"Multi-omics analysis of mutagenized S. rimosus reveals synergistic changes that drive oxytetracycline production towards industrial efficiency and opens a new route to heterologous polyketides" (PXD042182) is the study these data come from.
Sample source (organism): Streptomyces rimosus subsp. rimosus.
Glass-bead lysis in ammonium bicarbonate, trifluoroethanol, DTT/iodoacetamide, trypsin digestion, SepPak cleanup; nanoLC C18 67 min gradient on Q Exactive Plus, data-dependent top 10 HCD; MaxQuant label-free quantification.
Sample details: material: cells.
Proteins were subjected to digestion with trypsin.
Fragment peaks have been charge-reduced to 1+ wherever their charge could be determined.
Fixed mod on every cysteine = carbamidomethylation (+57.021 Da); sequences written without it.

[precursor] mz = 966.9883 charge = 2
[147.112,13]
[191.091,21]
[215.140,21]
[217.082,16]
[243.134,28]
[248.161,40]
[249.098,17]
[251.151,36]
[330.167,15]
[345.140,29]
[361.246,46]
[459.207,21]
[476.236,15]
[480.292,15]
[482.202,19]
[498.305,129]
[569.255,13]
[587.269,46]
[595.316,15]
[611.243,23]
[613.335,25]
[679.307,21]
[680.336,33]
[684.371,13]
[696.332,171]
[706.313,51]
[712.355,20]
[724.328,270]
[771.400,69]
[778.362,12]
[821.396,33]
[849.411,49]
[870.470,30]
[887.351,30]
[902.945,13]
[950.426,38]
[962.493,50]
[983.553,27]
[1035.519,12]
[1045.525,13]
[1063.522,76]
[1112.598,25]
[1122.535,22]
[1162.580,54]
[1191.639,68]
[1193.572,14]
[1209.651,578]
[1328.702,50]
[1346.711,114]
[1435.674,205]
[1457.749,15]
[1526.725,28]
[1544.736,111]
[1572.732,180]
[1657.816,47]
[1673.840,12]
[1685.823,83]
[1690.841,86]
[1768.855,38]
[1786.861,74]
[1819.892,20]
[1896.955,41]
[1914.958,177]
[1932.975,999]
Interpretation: IESEQHPEIVSADHLTK [0.99]
Modifications: none | Elemental formula: C83H133N23O30 | Theoretical neutral mass: 1931.9589 Da | Share of listed intensity explained: 85% | Cleavages seen: 16 of 16 | Protein match: Beta-hexosaminidase (exo I1, A0ABY3YZZ6) | Residues: 238-254 | Neutral mass: 1931.962 Da
Ion assignments: 147.112 -> y1, 215.140 -> a2, 217.082 -> internal-ES, 243.134 -> b2, 248.161 -> y2, 251.151 -> internal-HL, 330.167 -> b3, 345.140 -> internal-SEQ, 361.246 -> y3, 459.207 -> b4, 480.292 -> y4-H2O, 482.202 -> internal-SEQH, 498.305 -> y4, 569.255 -> b5-H2O, 587.269 -> b5, 595.316 -> y5-H2O, 613.335 -> y5, 684.371 -> y6, 696.332 -> a6, 706.313 -> b6-H2O, 724.328 -> b6, 771.400 -> y7, 778.362 -> b14-NH3(2+), 870.470 -> y8, 950.426 -> b8, 983.553 -> y9, 1112.598 -> y10, 1162.580 -> b10, 1191.639 -> y11-H2O, 1209.651 -> y11, 1328.702 -> y12-H2O, 1346.711 -> y12, 1435.674 -> b13, 1457.749 -> y13-NH3, 1544.736 -> a14, 1572.732 -> b14, 1657.816 -> a15, 1685.823 -> b15, 1690.841 -> y15, 1768.855 -> b16-H2O, 1786.861 -> b16, 1819.892 -> y16, 1932.975 -> p